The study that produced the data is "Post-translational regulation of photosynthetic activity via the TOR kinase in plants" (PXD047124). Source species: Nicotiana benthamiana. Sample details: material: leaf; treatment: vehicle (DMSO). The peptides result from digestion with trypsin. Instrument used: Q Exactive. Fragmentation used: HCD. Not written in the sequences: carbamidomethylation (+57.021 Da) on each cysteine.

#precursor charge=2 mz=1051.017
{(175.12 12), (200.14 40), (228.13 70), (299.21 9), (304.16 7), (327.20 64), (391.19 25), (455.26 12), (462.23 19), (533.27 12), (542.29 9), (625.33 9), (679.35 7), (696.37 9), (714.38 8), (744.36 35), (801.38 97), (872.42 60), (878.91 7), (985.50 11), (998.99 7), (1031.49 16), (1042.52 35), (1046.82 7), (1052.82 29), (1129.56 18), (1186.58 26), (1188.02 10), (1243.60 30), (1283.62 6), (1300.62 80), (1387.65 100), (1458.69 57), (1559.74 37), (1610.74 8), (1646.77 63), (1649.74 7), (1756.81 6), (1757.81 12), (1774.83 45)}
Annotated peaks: y1+ = 175.12 | y2+ = 304.16 | y3+ = 391.19 | y4+ = 462.23 | y5+ = 533.27 | y7+ = 744.36 | y8+ = 801.38 | y9+ = 872.42 | y10+ = 985.50 | y11+ = 1042.52 | y12+ = 1129.56 | y13+ = 1186.58 | y14+ = 1243.60 | y15+ = 1300.62 | y16+ = 1387.65 | y17+ = 1458.69 | y18+ = 1559.74 | y19+ = 1646.77 | y20+ = 1774.83 | b2+ = 228.13 | b3+ = 327.20 | b4+ = 455.26 | b5+ = 542.29 | b7+ = 714.38 | y20-H2O+ = 1756.81 | y20-NH3+ = 1757.81 | y20-H2O++ = 878.91 | b6-H2O+ = 625.33 | b7-H2O+ = 696.37 | b15-NH3+ = 1283.62 | a2+ = 200.14 | a3+ = 299.21
Call: NLVQSTASGGGSGLAGPNAASER (high)
Chemical formula: C84H141N29O34
Intensity explained: 92%
Neutral mass: 2100.019 Da
Order taken from the database: N1-L2, P17-N18